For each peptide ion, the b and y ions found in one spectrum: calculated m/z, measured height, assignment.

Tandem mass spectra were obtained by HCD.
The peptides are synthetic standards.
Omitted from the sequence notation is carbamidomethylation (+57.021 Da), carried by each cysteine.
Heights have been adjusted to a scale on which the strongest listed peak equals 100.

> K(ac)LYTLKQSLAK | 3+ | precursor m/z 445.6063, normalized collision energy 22
'147.113': 9 y1
'218.150': 4 y2
'273.666': 3 y5++
'284.197': 15 b2
'331.234': 1 y3
'337.713': 6 y6++
'394.255': 4 y7++
'418.266': 7 y4
'444.779': 16 y8++
'447.260': 5 b3
'459.276': 2 b7++
'502.792': 4 b8++
'526.311': 100 y9++
'546.325': 15 y5
'548.308': 6 b4
'559.334': 2 b9++
'582.853': 39 y10++
'594.853': 2 b10++
'661.392': 5 b5
'674.420': 6 y6
'787.504': 2 y7
'789.487': 1 b6
'888.551': 1 y8
'1004.578': 1 b8

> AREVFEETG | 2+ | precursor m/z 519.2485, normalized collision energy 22
'177.087': 47 y2
'306.130': 6 y3
'366.687': 4 b6++
'431.209': 21 b7++
'435.172': 4 y4
'456.257': 10 b4
'481.733': 44 b8++
'582.241': 2 y5
'603.325': 18 b5
'732.367': 29 b6
'861.410': 100 b7

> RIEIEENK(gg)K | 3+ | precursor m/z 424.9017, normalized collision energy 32
'147.113': 8 y1
'270.192': 15 b2
'389.251': 12 y2
'399.235': 100 b3
'503.294': 11 y3
'512.319': 55 b4
'632.336': 13 y4
'641.362': 27 b5
'761.379': 6 y5
'770.404': 8 b6
'884.447': 4 b7

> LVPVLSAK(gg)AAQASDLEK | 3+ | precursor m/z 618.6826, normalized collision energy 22
'213.160': 19 b2
'310.213': 4 b3
'591.298': 4 y5
'623.325': 2 y11++
'662.336': 7 y6
'666.841': 5 y12++
'723.383': 18 y13++
'772.918': 4 y14++
'790.394': 7 y7
'821.444': 100 y15++
'861.431': 4 y8
'932.468': 4 y9

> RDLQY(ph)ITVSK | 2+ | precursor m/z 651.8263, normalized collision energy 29
'147.113': 24 y1
'234.145': 100 y2
'272.135': 17 b2
'333.213': 21 y3
'378.657': 10 b5++
'385.219': 5 b3
'434.261': 19 y4
'435.199': 4 b6++
'485.723': 33 b7++
'513.278': 13 b4
'535.258': 1 b8++
'547.345': 4 y5
'578.774': 4 b9++
'756.308': 25 b5
'790.375': 4 y6
'869.392': 28 b6
'970.439': 32 b7
'1031.517': 12 y8
'1069.508': 63 b8
'1156.540': 18 b9

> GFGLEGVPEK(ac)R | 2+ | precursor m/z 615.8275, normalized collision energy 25
'175.119': 2 y1
'205.097': 3 b2
'262.119': 15 b3
'345.224': 3 y2
'375.203': 9 b4
'474.267': 1 y3
'485.272': 2 y8++
'504.245': 9 b5
'513.783': 2 y9++
'561.267': 3 b6
'571.320': 100 y4
'587.317': 1 y10++
'660.335': 19 b7
'670.388': 7 y5
'727.410': 48 y6
'856.452': 41 y7
'969.536': 2 y8
'1026.558': 8 y9

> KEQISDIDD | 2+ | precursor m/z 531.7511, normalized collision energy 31
'134.045': 46 y1
'249.072': 66 y2
'258.145': 7 b2
'362.156': 4 y3
'386.203': 13 b3
'499.287': 25 b4
'564.215': 2 y5
'586.320': 11 b5
'701.346': 100 b6
'814.430': 32 b7
'929.457': 28 b8

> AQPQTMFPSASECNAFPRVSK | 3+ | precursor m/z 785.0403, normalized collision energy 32
'147.113': 15 y1
'200.103': 46 b2
'234.145': 10 y2
'293.687': 6 y5++
'489.314': 5 y4
'539.777': 8 y9++
'586.367': 67 y5
'647.814': 6 y11++
'657.302': 5 b6
'683.333': 9 y12++
'726.849': 8 y13++
'733.436': 33 y6
'775.375': 100 y14++
'804.473': 17 y7
'848.909': 41 y15++
'901.424': 13 b8
'914.429': 7 y16++
'918.516': 21 y8
'964.953': 21 y17++
'1028.983': 4 y18++
'1060.488': 6 b19++
'1077.509': 23 y19++
'1078.546': 36 y9
'1207.589': 9 y10
'1294.621': 20 y11
'1365.658': 10 y12
'1452.690': 12 y13
'1549.743': 63 y14
'1696.811': 12 y15
'1928.899': 5 y17

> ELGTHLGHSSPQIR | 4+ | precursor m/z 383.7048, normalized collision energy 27
'175.119': 23 y1
'257.161': 47 y4++
'288.203': 56 y2
'300.677': 3 y5++
'326.177': 4 b6++
'377.872': 33 y10+++
'411.555': 11 y11+++
'412.722': 8 y7++
'416.262': 24 y3
'423.217': 3 b8++
'430.562': 88 y12+++
'441.233': 10 y8++
'468.257': 7 y13+++
'497.775': 17 y9++
'513.314': 100 y4
'558.775': 7 b11++
'566.305': 24 y10++
'600.346': 23 y5
'616.828': 1 y11++
'645.339': 5 y12++
'687.378': 26 y6
'824.437': 2 y7
'881.459': 6 y8

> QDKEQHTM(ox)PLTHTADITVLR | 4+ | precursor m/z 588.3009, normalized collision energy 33
'175.119': 34 y1
'244.093': 3 b2
'288.203': 10 y2
'383.678': 7 b6++
'387.271': 21 y3
'488.319': 75 y4
'501.230': 22 b4
'507.719': 5 b8++
'513.291': 16 y9++
'521.912': 2 b13+++
'545.591': 2 b14+++
'574.638': 2 y15+++
'583.934': 5 b15+++
'601.403': 75 y5
'655.311': 14 b17+++
'668.883': 30 y12++
'703.037': 2 y18+++
'716.430': 100 y6
'741.379': 3 y19+++
'742.401': 8 y13++
'766.348': 3 b6
'787.467': 99 y7
'792.924': 2 y14++
'888.515': 61 y8
'1025.574': 10 y9
'1126.621': 7 y10

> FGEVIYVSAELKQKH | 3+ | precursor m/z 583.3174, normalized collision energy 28
'156.077': 62 y1
'205.097': 48 b2
'284.172': 4 y2
'334.140': 55 b3
'412.230': 4 y3
'427.248': 2 y7++
'433.208': 25 b4
'470.764': 14 y8++
'520.298': 20 y9++
'540.325': 4 y4
'546.292': 5 b5
'601.830': 70 y10++
'653.409': 4 y5
'658.372': 100 y11++
'707.906': 59 y12++
'709.356': 2 b6
'772.428': 43 y13++
'782.452': 5 y6
'796.938': 2 b14++
'800.938': 79 y14++
'853.489': 7 y7
'940.521': 18 y8
'1039.589': 7 y9
'1202.653': 5 y10